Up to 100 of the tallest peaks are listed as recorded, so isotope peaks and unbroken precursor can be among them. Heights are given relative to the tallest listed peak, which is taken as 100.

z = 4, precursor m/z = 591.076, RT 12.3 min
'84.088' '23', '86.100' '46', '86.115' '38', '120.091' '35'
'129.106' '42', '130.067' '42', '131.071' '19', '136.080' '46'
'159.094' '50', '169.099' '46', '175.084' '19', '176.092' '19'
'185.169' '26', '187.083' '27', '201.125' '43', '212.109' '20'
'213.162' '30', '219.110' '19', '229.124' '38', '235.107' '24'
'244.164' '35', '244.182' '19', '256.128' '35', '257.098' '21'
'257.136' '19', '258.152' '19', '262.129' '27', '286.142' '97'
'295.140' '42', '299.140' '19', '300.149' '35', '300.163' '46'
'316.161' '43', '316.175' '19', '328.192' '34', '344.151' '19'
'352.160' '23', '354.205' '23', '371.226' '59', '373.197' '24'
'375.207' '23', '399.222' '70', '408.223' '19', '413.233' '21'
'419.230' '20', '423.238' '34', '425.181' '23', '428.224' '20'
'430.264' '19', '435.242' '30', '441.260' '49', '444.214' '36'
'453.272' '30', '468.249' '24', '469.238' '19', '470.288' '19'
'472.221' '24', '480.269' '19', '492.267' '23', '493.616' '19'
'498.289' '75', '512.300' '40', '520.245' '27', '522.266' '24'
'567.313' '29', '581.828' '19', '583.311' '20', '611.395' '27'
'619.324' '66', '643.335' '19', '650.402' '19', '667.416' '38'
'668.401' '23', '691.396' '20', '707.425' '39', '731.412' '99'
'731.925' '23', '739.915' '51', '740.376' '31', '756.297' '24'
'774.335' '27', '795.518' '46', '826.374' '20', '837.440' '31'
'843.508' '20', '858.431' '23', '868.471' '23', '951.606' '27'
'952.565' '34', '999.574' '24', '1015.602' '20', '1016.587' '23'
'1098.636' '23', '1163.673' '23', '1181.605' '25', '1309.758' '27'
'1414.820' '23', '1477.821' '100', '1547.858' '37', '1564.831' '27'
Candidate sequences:
1) VADLVLWSPAFFGVKPNM[Oxidation]IIK (prob. 0.99)
Chemical formula: C114H177N25O27S
Calculated mass: 2360.2966 Da
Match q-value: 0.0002
Source protein: Urease subunit beta (ureB, P69996)
Location: 431-451
Observed mass: 2360.275 Da
Residues the ladder does not order: V1-D3, L6-W7, P9-A10, G13-V14, P16-K21
Annotated peaks: 159.09 imm(W), 256.13 internal-SPA, 286.14 b3, 371.23 a4, 399.22 b4, 430.26 y7^2+, 472.22 internal-PNM[Oxidation]I, 498.29 b5, 581.83 y10^2+, 619.32 internal-PAFFGV, 667.42 y6-64, 731.41 y6, 1015.60 y9, 1309.76 y11, 1477.82 y13, 1547.86 y14-17, 1564.83 y14

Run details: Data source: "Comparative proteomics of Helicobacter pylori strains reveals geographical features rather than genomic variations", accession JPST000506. Experimental condition: organism: Helicobacter pylori. The peptides come from proteins digested with trypsin.